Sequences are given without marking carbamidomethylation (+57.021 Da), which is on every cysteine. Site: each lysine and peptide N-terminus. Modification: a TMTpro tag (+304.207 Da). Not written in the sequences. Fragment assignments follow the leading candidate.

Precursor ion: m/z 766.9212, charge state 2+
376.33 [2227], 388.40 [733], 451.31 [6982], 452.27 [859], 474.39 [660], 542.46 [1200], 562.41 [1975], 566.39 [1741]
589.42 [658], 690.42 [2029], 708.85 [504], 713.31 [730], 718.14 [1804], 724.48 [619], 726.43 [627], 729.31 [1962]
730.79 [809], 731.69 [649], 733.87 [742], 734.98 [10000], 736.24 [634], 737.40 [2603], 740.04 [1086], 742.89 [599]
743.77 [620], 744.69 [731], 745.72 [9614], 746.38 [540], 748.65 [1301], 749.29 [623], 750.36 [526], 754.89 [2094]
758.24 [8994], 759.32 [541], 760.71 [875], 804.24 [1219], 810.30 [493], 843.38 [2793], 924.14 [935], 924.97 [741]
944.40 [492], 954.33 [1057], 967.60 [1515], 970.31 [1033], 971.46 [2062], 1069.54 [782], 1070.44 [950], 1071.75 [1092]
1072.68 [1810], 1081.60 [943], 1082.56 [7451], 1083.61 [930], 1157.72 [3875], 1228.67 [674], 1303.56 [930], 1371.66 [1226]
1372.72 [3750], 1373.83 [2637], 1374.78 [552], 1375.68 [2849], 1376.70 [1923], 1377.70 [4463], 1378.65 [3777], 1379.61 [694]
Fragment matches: 451.31 [y1 +K] | 566.39 [y2 +D] | 729.31 [y3 +Y] | 843.38 [y4 +N] | 971.46 [y5 +Q] | 1157.72 [y6 +W] | 376.33 [b1 +A] | 562.41 [b2 +W] | 690.42 [b3 +Q] | 967.60 [b5 +NY] | 1082.56 [b6 +D] | 758.24 [prec-H2O++] | 452.27 [y1 isotope] | 1083.61 [b6 isotope]
Candidates:
  AWQNYDK, probability 99%
Mods: only the fixed ones | Monoisotopic mass: 1531.8280 Da | Mass error: -0.1 ppm | Bonds covered: 6 of 6 | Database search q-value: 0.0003 | Protein: Kinetochore-associated protein 1 (KNTC1, P50748) | Residues: 1368-1374 | Species: Homo sapiens | Observed mass: 1531.828 Da

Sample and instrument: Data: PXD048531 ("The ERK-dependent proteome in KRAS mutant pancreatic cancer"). This one is from Homo sapiens. Conditions of this sample: material: cultured cells; health: pancreatic ductal adenocarcinoma (KRAS mutant); extract: total peptides (global proteome); multiplexed conditions: SCH772984 1 uM vs vehicle (DMSO), 1 h and 24 h; fraction: 8. The protein sample was treated with trypsin for digestion. Acquired on Orbitrap Fusion Lumos with CID. Low-resolution MS/MS; allow 0.5 m/z on fragment masses.